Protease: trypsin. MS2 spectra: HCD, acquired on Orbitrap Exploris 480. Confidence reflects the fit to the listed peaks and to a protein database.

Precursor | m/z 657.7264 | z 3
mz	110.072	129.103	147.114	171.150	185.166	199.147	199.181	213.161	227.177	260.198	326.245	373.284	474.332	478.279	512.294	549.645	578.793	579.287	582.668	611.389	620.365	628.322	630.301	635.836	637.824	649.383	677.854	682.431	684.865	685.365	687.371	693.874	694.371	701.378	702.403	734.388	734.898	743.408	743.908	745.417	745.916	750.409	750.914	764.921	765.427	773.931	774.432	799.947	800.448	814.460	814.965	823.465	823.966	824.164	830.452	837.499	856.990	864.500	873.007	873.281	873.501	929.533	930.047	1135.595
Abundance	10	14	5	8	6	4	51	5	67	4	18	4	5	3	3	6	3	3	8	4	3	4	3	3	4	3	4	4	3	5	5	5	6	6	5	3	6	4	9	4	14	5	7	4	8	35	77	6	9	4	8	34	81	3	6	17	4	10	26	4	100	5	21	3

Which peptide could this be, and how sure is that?
1. ILVVGSGGREHALAHTLLK	confident, 99%

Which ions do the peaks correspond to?
  147.11 y1
  260.20 y2
  373.28 y3
  474.33 y4
  611.39 y5
  682.43 y6
  745.42 y14^2
  773.93 y15^2
  823.47 y16^2
  873.01 y17^2
  929.53 y18^2
  227.18 b2
  326.25 b3
  799.95 b16^2
  129.10 y1-18
  764.92 y15-18^2
  765.43 y15-17^2
  814.46 y16-18^2
  199.18 a2
  110.07 Imm-H
  800.45 b16^2+i
  814.97 y16-18^2+i